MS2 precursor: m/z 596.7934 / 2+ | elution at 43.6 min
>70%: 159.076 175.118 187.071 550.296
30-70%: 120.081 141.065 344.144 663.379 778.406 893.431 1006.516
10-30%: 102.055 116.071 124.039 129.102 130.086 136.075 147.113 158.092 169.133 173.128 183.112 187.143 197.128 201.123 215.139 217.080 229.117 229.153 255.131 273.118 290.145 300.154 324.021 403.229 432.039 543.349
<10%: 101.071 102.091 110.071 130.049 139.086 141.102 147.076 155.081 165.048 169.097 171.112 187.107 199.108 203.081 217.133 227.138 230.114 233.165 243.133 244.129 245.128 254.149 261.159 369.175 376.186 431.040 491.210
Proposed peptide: GELDDLFIDR
Chance of being right: 0.99
Close rivals: -
Molecular formula: C52H81N13O19 | Calculated monoisotopic mass: 1191.5772 Da | Mass error: -4.1 ppm | Share of listed intensity explained: 65% | Bonds covered: 8 of 9 | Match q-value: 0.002 | Protein: Lipid-binding protein (DASC09_013650, A0AAV5QI27) | Location: 112-121 | Measured neutral mass: 1191.572 Da | Termini: one end was not made by the enzyme
Fragment ions:
  102.055 E immonium
  120.081 F immonium
  158.092 y1-NH3
  159.076 a2
  175.118 y1
  187.071 b2
  201.123 int LD-CO
  215.139 int EL-CO
  229.117 int LD
  233.165 int LF-CO
  243.133 int EL
  261.159 int LF
  273.118 y2-NH3
  290.145 y2
  300.154 b3
  344.144 int LDD
  376.186 int DLF
  403.229 y3
  491.210 int DDLF
  550.296 y4
  663.379 y5
  778.406 y6
  893.431 y7
  1006.516 y8

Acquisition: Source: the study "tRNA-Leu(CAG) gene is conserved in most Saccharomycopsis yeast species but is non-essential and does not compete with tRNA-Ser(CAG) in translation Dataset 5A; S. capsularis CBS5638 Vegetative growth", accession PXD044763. Sample species: Saccharomycopsis capsularis. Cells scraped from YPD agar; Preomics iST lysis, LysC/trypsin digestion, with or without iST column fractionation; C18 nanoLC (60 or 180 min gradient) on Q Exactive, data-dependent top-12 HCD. Conditions of this sample: strain: CBS5638; material: cells; time: 3 days (vegetative growth); medium: YPD agar. The protein sample was treated with trypsin for digestion. Fragmentation was carried out by HCD, with Q Exactive as the instrument.